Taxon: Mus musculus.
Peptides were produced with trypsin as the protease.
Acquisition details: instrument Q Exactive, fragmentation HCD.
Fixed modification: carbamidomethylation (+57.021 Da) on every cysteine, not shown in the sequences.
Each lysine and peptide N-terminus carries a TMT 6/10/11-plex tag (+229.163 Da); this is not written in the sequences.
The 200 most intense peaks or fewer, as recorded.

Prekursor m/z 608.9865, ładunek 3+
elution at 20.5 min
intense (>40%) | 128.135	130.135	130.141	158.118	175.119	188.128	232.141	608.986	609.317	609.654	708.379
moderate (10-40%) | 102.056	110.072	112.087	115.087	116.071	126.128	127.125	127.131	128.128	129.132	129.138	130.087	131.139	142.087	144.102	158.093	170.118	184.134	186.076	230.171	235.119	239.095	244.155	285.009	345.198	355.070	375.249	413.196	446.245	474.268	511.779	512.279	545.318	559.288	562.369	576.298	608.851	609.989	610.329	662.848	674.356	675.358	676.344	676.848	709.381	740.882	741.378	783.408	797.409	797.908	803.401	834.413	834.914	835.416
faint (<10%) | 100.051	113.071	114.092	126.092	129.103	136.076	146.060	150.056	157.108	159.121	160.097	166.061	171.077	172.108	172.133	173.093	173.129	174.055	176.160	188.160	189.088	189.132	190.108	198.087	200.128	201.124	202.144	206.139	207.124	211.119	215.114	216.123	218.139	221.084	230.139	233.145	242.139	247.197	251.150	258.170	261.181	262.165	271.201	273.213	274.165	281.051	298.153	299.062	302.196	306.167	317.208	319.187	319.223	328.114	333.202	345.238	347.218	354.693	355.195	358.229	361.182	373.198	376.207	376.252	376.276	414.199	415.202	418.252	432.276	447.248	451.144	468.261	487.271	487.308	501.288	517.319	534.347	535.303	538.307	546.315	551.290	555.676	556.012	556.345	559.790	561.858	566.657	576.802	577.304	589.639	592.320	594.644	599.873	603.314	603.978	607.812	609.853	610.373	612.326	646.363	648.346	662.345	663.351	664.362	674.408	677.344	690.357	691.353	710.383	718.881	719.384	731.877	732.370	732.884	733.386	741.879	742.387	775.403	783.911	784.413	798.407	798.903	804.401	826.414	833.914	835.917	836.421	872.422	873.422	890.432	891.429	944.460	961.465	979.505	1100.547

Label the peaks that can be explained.
y1+ +R 175.119, y2+ +G 232.141, y3+ +E 361.182, y4+ +L 474.268, y5++ +H 306.167, y6+ +P 708.379, y6++ 354.693, y8++ +AR 468.261, y9++ +S 511.779, y10++ +E 576.298, y12++ +VE 690.357, y13++ +T 740.882, b1+ +D 345.198, b2+ +T 446.245, b3+ +V 545.318, b4+ +E 674.356, b5+ +E 803.401, b6+ +S 890.432, b7+ +A 961.465, b8++ +R 559.288, b10++ +PH 676.344, b11++ +L 732.884, b12++ +E 797.409, y1-H2O+ 157.108, y1-NH3+ 158.093, y2-NH3+ 215.114, y6-NH3+ 691.353, y13-H2O++ 731.877, y13-NH3++ 732.370, b6-H2O+ 872.422, b8-NH3+ 1100.547, a2+ 418.252, a3+ 517.319, a4+ 646.363, a5+ 775.403, prec-NH3+++ 603.314, prec+++ 608.986, E immonium 102.056, H immonium 110.072, R-NH3 immonium 112.087, tag ion 230.171, reporter ion 126.128, reporter ion 127.125, reporter ion 127.131, reporter ion 128.128, reporter ion 128.135, reporter ion 129.132, reporter ion 129.138, reporter ion 130.135, reporter ion 130.141, reporter ion 131.139, y2+ 13C 233.145, y6++ 13C 355.195, b2+ 13C 447.248, y9++ 13C 512.279, b8++ 13C 559.790, y10++ 13C 576.802, y10++ 13C2 577.304, prec+++ 13C 609.317, prec+++ 13C2 609.654, prec+++ 13C3 609.989, b4+ 13C 675.358, b10++ 13C 676.848, b10++ 13C2 677.344, y6+ 13C 709.381, y6+ 13C2 710.383, b11++ 13C 733.386, y13++ 13C 741.378, y13++ 13C2 741.879, y13++ 13C3 742.387, b12++ 13C 797.908, b12++ 13C2 798.407, b12++ 13C3 798.903, b5+ 13C 804.401, b6-H2O+ 13C 873.422, b6+ 13C 891.429

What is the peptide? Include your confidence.
DTVEESARPHLEGR [99%]

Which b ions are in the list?
b1, b2, b3, b4, b5, b6, b7, b8, b10, b11 and b12.